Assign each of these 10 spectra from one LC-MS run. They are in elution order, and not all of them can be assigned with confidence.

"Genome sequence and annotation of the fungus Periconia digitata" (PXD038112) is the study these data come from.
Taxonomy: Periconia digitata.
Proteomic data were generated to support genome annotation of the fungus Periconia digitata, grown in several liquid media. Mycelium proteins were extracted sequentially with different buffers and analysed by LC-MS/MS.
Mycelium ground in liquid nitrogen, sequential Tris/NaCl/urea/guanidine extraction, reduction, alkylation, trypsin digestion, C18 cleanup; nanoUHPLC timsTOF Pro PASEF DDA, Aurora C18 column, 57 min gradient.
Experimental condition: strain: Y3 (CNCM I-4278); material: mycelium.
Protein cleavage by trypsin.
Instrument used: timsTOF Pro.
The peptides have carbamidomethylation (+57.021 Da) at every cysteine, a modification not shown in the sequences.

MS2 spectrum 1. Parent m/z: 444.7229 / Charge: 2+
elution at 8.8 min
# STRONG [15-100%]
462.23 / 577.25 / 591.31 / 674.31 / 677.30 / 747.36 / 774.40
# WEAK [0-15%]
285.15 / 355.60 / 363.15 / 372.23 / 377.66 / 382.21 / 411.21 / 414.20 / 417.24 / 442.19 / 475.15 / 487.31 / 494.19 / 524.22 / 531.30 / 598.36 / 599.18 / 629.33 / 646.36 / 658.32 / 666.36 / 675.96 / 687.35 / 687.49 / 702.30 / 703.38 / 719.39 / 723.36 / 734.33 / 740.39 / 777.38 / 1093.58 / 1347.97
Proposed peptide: no peptide assigned
Observed mass: 887.431 Da

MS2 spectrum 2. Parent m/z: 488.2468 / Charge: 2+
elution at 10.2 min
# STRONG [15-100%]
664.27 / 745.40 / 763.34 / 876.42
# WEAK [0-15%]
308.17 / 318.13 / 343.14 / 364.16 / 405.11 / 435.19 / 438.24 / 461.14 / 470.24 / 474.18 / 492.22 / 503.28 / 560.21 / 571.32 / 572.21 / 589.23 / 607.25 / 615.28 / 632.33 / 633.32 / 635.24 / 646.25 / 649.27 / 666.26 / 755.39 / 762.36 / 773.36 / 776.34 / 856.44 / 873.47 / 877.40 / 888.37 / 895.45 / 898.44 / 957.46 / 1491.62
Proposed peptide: not identified
Observed mass: 974.479 Da

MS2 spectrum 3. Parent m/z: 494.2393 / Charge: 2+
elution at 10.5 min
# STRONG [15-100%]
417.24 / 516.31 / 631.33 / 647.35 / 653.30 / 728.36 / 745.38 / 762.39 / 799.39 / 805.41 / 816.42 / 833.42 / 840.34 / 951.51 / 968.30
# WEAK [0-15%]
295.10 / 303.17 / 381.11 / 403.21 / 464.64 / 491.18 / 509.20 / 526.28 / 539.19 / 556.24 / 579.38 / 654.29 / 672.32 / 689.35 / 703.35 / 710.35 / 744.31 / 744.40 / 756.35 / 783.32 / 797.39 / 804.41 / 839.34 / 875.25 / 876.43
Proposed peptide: GNANDVELR
Assignment confidence: 95%
Formula: C39H66N14O16
Observed mass: 986.464 Da
Peak assignments:
y(3) 417.24
y(4) 516.31
y(5) 631.33
y(6)-NH3 728.36
y(6) 745.38
y(7)-NH3 799.39
y(7) 816.42

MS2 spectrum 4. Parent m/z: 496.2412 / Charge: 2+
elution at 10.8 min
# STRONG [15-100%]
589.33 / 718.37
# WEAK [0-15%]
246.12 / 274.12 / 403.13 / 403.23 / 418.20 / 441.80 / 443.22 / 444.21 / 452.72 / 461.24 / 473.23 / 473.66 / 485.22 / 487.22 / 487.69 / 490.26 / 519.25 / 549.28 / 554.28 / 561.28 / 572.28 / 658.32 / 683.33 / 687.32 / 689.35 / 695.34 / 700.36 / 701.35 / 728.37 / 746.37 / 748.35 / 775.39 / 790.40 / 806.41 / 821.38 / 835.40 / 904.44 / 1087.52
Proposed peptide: SWEVSQQK
Assignment confidence: 90%
Formula: C43H66N12O15
Observed mass: 990.468 Da
Peak assignments:
a(2) 246.12
b(2) 274.12
y(3) 403.23
y(7)-NH3(2+) 444.21
y(7)(2+) 452.72
y(4)-NH3 473.23
y(4) 490.26
y(5) 589.33
y(6)-H2O 700.36
y(6) 718.37
y(7) 904.44

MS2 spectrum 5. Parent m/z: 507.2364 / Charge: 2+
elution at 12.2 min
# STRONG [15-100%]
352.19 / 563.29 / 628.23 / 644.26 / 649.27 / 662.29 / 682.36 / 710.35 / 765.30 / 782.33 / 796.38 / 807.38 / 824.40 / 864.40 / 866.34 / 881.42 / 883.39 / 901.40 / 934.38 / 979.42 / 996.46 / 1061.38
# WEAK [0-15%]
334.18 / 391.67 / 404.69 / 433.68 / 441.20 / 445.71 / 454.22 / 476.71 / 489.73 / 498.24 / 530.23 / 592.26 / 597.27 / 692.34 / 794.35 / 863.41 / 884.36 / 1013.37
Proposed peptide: not identified
Observed mass: 1012.458 Da

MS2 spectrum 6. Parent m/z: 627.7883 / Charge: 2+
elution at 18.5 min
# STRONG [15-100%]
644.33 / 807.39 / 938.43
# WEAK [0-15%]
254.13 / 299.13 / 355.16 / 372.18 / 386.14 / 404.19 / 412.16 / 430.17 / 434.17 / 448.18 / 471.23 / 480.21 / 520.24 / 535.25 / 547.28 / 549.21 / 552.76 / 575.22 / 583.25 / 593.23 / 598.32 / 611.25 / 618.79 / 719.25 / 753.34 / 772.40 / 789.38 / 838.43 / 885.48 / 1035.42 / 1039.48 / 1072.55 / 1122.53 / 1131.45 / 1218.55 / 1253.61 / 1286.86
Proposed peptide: no reliable match
Observed mass: 1253.562 Da

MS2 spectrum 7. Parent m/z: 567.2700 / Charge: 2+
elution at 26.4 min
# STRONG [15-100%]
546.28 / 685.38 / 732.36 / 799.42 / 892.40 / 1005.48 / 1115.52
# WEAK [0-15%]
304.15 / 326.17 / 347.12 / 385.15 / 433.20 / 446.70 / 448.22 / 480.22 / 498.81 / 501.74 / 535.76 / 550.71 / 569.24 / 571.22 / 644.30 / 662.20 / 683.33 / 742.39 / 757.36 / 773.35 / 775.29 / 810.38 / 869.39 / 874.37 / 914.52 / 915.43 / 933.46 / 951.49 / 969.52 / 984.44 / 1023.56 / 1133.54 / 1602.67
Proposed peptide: QICWLEER
Assignment confidence: 95%
Formula: C49H76N14O15S
Observed mass: 1132.525 Da
Peak assignments:
y(2) 304.15
b(3)-NH3 385.15
y(3) 433.20
y(6)(2+) 446.70
y(4) 546.28
b(4)-NH3 571.22
b(5)-H2O 683.33
y(5) 732.36
y(6)-H2O 874.37
y(6) 892.40
y(7) 1005.48

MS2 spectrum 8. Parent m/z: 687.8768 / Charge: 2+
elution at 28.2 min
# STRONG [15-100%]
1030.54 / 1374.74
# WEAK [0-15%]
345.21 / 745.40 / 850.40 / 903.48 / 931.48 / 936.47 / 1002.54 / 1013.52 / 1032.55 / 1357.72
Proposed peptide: RFEVVNWVPTK
Assignment confidence: 90%
Formula: C65H99N17O16
Observed mass: 1373.739 Da
Peak assignments:
y(3) 345.21
b(6) 745.40
a(7) 903.48
b(7) 931.48
b(8)-NH3 1013.52
b(8) 1030.54

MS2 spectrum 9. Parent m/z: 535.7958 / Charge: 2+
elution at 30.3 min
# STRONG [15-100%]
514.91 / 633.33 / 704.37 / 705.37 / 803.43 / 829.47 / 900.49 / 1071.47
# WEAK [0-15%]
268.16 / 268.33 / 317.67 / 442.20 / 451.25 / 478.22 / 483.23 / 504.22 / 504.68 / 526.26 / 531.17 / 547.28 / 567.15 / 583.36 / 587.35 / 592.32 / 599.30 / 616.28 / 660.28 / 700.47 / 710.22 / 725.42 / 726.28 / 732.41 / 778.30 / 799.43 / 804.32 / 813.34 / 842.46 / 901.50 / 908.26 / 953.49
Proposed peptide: GIPVAPFVDR
Assignment confidence: 85%
Competing matches: none of these (confidence 15%)
Formula: C50H79N13O13
Observed mass: 1069.577 Da
Peak assignments:
y(5) 633.33
y(6) 704.37
y(7) 803.43
y(8) 900.49

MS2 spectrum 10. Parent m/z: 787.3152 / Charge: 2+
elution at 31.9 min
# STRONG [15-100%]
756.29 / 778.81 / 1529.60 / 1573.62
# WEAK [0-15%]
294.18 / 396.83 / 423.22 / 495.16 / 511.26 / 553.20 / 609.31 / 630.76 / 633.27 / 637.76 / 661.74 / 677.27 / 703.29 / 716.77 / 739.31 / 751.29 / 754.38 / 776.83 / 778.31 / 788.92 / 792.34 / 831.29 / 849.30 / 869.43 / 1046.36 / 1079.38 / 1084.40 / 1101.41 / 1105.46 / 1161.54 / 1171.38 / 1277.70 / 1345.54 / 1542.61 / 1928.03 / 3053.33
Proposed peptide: no reliable match
Observed mass: 1572.616 Da